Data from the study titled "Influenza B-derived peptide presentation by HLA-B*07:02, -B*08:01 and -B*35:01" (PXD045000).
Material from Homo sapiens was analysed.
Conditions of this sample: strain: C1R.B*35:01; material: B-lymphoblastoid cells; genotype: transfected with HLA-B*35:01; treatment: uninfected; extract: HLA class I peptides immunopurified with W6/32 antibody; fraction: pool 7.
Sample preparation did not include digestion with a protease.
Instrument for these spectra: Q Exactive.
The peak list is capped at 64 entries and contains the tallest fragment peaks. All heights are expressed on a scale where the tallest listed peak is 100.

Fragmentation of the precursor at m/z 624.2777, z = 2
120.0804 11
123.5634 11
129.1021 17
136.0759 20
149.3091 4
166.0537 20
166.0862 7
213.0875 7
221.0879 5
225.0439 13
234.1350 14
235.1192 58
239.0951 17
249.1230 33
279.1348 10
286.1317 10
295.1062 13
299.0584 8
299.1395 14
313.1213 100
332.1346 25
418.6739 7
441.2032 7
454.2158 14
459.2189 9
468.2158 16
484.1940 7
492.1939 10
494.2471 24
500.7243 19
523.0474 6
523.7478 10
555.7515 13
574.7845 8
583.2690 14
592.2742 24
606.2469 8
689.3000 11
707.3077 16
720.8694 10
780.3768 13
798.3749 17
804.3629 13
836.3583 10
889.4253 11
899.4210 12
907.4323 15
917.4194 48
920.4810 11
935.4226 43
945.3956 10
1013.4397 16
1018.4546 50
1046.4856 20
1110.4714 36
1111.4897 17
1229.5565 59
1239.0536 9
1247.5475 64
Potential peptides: {"HPDKGGDEVM(+15.99)F": "99%"}
Molecular formula: C53H78N14O19S; Bonds covered: 7 of 10; Source protein: Translocation protein SEC63 homolog (SEC63, Q9UGP8); Location: 132-142; Stretches of unproven order: D3-G6
Labelled peaks:
m/z 313.1213: y2
m/z 235.1192: b2
m/z 1018.4546: b10-CH4SO
m/z 917.4194: b9-H2O
m/z 935.4226: b9
m/z 1110.4714: y10
m/z 249.1230: y2-CH4SO
m/z 332.1346: b3-H2O
m/z 592.2742: b6
m/z 1046.4856: y10-CH4SO
m/z 1013.4397: y9
m/z 468.2158: b9++
m/z 707.3077: b7
m/z 907.4323: a9
m/z 555.7515: y10++
m/z 689.3000: b7-H2O
m/z 120.0804: Imm-F
m/z 836.3583: b8
m/z 166.0862: y1
m/z 418.6739: b8++